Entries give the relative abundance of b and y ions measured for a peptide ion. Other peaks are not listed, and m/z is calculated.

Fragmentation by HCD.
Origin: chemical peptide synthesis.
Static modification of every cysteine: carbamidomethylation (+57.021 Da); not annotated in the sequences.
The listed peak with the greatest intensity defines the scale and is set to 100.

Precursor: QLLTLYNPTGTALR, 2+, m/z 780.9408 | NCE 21
    [175.119, 5.0] y1
    [242.150, 37.0] b2
    [288.203, 3.0] y2
    [355.234, 35.0] b3
    [359.240, 6.0] y3
    [456.282, 21.0] b4
    [460.288, 3.0] y4
    [517.309, 7.0] y5
    [569.366, 20.0] b5
    [603.828, 8.0] y11²⁺
    [618.357, 3.0] y6
    [660.370, 13.0] y12²⁺
    [715.410, 100.0] y7
    [716.912, 3.0] y13²⁺
    [732.429, 16.0] b6
    [829.453, 78.0] y8
    [846.472, 14.0] b7
    [992.516, 88.0] y9
    [1044.572, 1.0] b9
    [1105.600, 26.0] y10
    [1206.648, 42.0] y11
    [1319.732, 25.0] y12

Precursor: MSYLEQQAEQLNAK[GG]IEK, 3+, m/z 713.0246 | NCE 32
    [147.113, 27.0] y1
    [219.080, 44.0] b2
    [276.155, 29.0] y2
    [316.192, 2.0] y4²⁺
    [382.143, 44.0] b3
    [389.239, 39.0] y3
    [408.732, 3.0] y6²⁺
    [495.227, 18.0] b4
    [529.304, 3.0] y8²⁺
    [593.825, 2.0] y9²⁺
    [624.270, 16.0] b5
    [629.344, 3.0] y10²⁺
    [631.377, 43.0] y4
    [693.373, 5.0] y11²⁺
    [702.414, 49.0] y5
    [752.328, 10.0] b6
    [757.402, 2.0] y12²⁺
    [816.457, 100.0] y6
    [821.923, 3.0] y13²⁺
    [878.465, 4.0] y14²⁺
    [880.387, 10.0] b7
    [929.541, 61.0] y7
    [951.424, 8.0] b8
    [1003.513, 2.0] y16²⁺
    [1057.600, 35.0] y8
    [1080.467, 3.0] b9
    [1186.643, 35.0] y9
    [1257.680, 35.0] y10
    [1385.738, 12.0] y11
    [1513.797, 4.0] y12
    [1642.839, 2.0] y13

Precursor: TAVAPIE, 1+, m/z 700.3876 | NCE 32
    [148.060, 2.0] y1
    [173.092, 21.0] b2
    [261.145, 13.0] y2
    [272.160, 45.0] b3
    [343.198, 12.0] b4
    [358.197, 100.0] y3
    [429.234, 25.0] y4
    [440.250, 5.0] b5

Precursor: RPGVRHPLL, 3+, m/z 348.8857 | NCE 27
    [132.102, 7.0] y1
    [245.186, 3.0] y2
    [283.680, 13.0] b5²⁺
    [342.239, 4.0] y3
    [352.209, 100.0] b6²⁺
    [400.736, 14.0] b7²⁺
    [410.251, 1.0] b4
    [457.278, 15.0] b8²⁺
    [566.352, 15.0] b5

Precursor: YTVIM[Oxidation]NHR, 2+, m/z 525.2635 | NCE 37
    [175.119, 56.9] y1
    [265.118, 60.4] b2
    [287.132, 10.3] y4²⁺
    [312.178, 22.4] y2
    [343.674, 46.6] y5²⁺
    [364.187, 5.2] b3
    [393.208, 20.7] y6²⁺
    [426.221, 48.3] y3
    [443.732, 12.1] y7²⁺
    [573.256, 77.6] y4
    [686.340, 100.0] y5
    [785.409, 60.4] y6
    [886.456, 24.1] y7

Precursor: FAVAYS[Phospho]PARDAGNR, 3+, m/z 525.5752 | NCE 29
    [175.119, 13.0] y1
    [219.113, 100.0] b2
    [318.181, 13.0] b3
    [417.220, 27.0] y4
    [428.723, 66.0] y8²⁺
    [512.222, 11.0] y9²⁺
    [532.247, 5.0] y5
    [593.754, 13.0] y10²⁺
    [629.272, 61.0] y11²⁺
    [678.806, 61.0] y12²⁺
    [714.325, 27.0] y13²⁺

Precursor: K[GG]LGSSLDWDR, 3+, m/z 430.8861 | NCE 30
    [175.119, 28.0] y1
    [238.616, 2.0] y3²⁺
    [290.146, 23.0] y2
    [296.130, 3.0] y4²⁺
    [356.229, 10.0] b2
    [413.251, 7.0] b3
    [476.225, 71.0] y3
    [500.283, 6.0] b4
    [587.315, 43.0] b5
    [591.252, 100.0] y4
    [700.399, 5.0] b6
    [704.336, 9.0] y5
    [791.368, 5.0] y6
    [815.426, 2.0] b7
    [935.422, 2.0] y8

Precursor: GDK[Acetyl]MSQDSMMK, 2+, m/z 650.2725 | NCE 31
    [147.113, 12.0] y1
    [173.056, 5.0] b2
    [278.153, 16.0] y2
    [343.161, 91.0] b3
    [409.194, 9.0] y3
    [474.202, 4.0] b4
    [496.226, 18.0] y4
    [561.234, 2.0] b5
    [564.248, 8.0] y9²⁺
    [611.253, 17.0] y5
    [739.311, 13.0] y6
    [826.343, 100.0] y7
    [957.384, 67.0] y8
    [1127.489, 4.0] y9

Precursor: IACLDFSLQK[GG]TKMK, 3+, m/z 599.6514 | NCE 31
    [147.113, 11.0] y1
    [185.128, 26.0] b2
    [254.152, 6.0] y4²⁺
    [278.153, 8.0] y2
    [345.159, 11.0] b3
    [406.248, 4.0] y3
    [495.792, 3.0] y7²⁺
    [507.296, 10.0] y4
    [539.308, 8.0] y8²⁺
    [573.270, 2.0] b5
    [612.842, 20.0] y9²⁺
    [670.356, 42.0] y10²⁺
    [726.898, 44.0] y11²⁺
    [749.434, 14.0] y5
    [806.913, 97.0] y12²⁺
    [842.431, 100.0] y13²⁺
    [877.492, 12.0] y6
    [990.576, 9.0] y7
    [1077.609, 16.0] y8
    [1224.677, 9.0] y9
    [1339.704, 10.0] y10
    [1452.788, 3.0] y11

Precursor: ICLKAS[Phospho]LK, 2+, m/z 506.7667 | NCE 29
    [147.113, 88.0] y1
    [260.197, 20.0] y2
    [274.122, 100.0] b2
    [387.206, 16.0] b3
    [427.195, 9.0] y3
    [450.225, 53.0] y7²⁺
    [498.232, 8.0] y4
    [626.327, 25.0] y5
    [739.411, 73.0] y6
    [899.442, 32.0] y7

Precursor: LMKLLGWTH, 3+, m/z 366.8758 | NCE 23
    [156.077, 22.0] y1
    [222.106, 2.0] y3²⁺
    [245.132, 3.0] b2
    [250.616, 4.0] y4²⁺
    [257.124, 13.0] y2
    [300.201, 3.0] b5²⁺
    [307.158, 2.0] y5²⁺
    [373.227, 10.0] b3
    [427.748, 42.0] y7²⁺
    [443.204, 7.0] y3
    [486.311, 13.0] b4
    [493.268, 100.0] y8²⁺
    [500.225, 46.0] y4
    [599.395, 1.0] b5
    [613.309, 18.0] y5
    [726.393, 33.0] y6
    [854.488, 3.0] y7